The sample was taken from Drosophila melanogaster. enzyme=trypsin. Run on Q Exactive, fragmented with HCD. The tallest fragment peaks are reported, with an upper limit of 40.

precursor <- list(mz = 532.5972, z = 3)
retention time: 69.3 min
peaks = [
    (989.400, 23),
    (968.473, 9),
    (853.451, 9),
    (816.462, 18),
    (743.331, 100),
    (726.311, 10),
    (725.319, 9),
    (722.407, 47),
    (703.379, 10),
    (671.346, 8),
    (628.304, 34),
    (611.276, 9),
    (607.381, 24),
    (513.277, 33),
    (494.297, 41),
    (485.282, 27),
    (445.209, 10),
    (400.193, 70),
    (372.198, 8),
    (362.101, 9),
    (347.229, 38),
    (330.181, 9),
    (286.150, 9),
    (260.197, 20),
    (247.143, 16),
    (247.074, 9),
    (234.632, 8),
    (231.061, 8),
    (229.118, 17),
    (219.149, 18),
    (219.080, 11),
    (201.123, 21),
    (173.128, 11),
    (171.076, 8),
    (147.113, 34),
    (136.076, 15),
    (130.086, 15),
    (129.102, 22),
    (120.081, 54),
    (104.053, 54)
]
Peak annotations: 104.053 immonium M | 120.081 immonium F | 129.102 y1-H2O | 130.086 y1-NH3 | 147.113 y1 | 173.128 SL-CO internal | 201.123 SL internal | 219.080 DM-CO internal | 229.118 LD internal | 231.061 DD internal | 247.074 DM internal | 260.197 y2 | 286.150 b2 | 347.229 y3 | 362.101 DDM internal | 372.198 a3 | 400.193 b3 | 485.282 a4 | 494.297 y4 | 513.277 b4 | 607.381 y5 | 611.276 b5-NH3 | 628.304 b5 | 722.407 y6 | 725.319 b6-H2O | 726.311 b6-NH3 | 743.331 b6 | 853.451 y7 | 968.473 y8 | 989.400 b8
Putative IDs:
1) RENLDDMDLFSLK (confidence 99%)
Precursor error: +2.3 ppm | Cleavages seen: 11 of 12 | From protein: Protein panoramix (Panx, Q9W2H9) | Species: Drosophila melanogaster | Observed mass: 1594.770 Da